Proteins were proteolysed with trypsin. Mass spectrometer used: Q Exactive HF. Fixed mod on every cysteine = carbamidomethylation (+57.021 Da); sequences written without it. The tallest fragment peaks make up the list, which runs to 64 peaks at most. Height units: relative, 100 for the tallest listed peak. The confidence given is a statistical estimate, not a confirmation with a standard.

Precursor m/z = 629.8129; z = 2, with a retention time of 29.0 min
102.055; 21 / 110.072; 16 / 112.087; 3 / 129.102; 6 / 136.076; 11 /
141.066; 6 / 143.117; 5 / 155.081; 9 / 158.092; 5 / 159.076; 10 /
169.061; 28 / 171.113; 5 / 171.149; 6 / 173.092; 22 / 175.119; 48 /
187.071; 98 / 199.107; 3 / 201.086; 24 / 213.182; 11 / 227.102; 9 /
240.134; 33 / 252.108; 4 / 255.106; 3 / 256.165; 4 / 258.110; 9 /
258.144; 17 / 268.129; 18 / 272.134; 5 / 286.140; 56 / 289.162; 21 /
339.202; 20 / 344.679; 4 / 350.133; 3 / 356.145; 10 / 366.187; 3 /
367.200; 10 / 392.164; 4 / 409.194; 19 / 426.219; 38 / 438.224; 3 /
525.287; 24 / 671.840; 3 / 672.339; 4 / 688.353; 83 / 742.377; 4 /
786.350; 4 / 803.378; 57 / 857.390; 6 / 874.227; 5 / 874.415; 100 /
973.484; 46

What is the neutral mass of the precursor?
The expression (m/z − 1.00728) × 2 evaluates to 1257.611 Da.

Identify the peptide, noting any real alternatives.
EGVVADYVHNR (confidence 0.99)

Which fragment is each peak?
ion	m/z
a1	102.055
immonium H	110.072
immonium R-NH3	112.087
immonium Y	136.076
internal-VA-CO	143.117
y1-NH3	158.092
a2	159.076
b2-H2O	169.061
internal-VA	171.113
y1	175.119
b2	187.071
internal-HN	252.108
internal-GVV	256.165
a3	258.144
b3-H2O	268.129
y2-NH3	272.134
b3	286.140
y2	289.162
y5^2	344.679
internal-ADY	350.133
b4-H2O	367.200
y3-NH3	409.194
y3	426.219
y4	525.287
y5	688.353
y6-NH3	786.350
y6	803.378
y7-NH3	857.390
y7	874.415
y8	973.484